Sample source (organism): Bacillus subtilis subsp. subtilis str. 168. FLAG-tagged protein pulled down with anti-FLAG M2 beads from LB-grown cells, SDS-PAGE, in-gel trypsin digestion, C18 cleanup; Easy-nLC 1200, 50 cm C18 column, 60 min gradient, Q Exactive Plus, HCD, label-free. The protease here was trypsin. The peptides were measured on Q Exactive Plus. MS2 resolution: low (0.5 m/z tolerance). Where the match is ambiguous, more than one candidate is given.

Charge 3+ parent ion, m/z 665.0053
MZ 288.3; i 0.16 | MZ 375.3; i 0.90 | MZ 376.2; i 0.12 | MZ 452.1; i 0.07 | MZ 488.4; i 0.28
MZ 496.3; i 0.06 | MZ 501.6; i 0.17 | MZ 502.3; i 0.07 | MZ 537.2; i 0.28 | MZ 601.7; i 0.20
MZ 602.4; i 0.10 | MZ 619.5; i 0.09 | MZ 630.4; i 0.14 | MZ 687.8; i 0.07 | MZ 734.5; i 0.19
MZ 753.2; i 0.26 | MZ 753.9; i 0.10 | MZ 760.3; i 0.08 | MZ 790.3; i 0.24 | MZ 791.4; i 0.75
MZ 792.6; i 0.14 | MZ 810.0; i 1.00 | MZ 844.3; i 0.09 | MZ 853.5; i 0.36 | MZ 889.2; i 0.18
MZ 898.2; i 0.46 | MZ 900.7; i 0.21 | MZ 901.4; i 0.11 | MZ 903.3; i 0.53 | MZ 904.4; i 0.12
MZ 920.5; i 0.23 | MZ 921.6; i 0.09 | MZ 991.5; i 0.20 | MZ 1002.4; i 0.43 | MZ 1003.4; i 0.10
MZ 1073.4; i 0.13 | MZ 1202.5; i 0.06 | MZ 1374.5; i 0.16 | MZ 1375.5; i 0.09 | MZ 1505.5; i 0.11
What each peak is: y2 +IR (288.3), y3 +S (375.3), y4 +L (488.4), y5 +M (619.5), y6 +D (734.5), y7 +G (791.4), y8 +E (920.5), y9 +A (991.5), y9(2+) (496.3), y16(2+) (898.2), b7 (790.3), b8 +I (903.3), b9 +V (1002.4), b9(2+) (501.6), b10 +A (1073.4), b11 +E (1202.5), b11(2+) (601.7), b12(2+) +G (630.4), b13 +D (1374.5), b13(2+) (687.8), b14 +M (1505.5), b14(2+) (753.2), b15(2+) +L (810.0), b16(2+) +S (853.5), b16-18(2+) (844.3), y3 isotope (376.2), y7 isotope (792.6), b8 isotope (904.4), y8 isotope (921.6), b9 isotope (1003.4), b13 isotope (1375.5)
Ranking: {"VVEDPSYIVAEGDMLSIR": 0.99}
PTMs: none | Precursor error: +3.3 ppm | Bonds covered: 11 of 17 | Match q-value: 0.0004 | Precursor neutral mass: 1991.994 Da | Stretches of unproven order: E3-Y7, I17-R18